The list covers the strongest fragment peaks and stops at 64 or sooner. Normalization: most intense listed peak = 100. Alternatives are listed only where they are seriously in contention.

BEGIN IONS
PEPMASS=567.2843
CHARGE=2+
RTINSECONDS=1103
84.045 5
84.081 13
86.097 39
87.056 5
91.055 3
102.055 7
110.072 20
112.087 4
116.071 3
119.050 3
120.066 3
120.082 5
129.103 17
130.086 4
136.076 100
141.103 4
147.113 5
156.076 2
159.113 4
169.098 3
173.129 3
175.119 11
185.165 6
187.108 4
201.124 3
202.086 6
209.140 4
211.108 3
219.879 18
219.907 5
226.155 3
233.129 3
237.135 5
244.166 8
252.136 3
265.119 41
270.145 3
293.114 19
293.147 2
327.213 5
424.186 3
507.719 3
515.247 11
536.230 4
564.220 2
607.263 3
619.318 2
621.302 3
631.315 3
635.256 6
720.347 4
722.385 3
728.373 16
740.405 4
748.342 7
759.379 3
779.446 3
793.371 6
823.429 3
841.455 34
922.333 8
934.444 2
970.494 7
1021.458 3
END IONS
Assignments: 120.066 is y1+, 515.247 is y5+, 728.373 is y7+, 841.455 is y8+, 970.494 is y9+, 293.114 is b2+, 619.318 is b5+, 102.055 is y1-H2O+, 823.429 is y8-H2O+, 265.119 is a2+, 327.213 is int(LGR), 84.045 is imm(E-H2O), 86.097 is imm(L/I), 87.056 is imm(N), 112.087 is imm(R-NH3), 136.076 is imm(Y)
Interpretation: YELGRPPSNT [confident, 98%]
Modifications: none; Chemical formula: C49H76N14O17; Precursor mass error: +2.4 ppm; Bonds covered: 5 of 9; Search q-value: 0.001; Protein: 40S ribosomal protein S8 (PF3D7_1408600, Q8IM10); Protein positions: 27-36; Species: Plasmodium falciparum; Measured neutral mass: 1132.554 Da

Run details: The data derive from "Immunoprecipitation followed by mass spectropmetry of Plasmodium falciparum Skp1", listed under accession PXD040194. The biological material was derived from Plasmodium falciparum 3D7. Proteolytic enzyme: trypsin. Spectra from Q Exactive HF, fragmentation method HCD.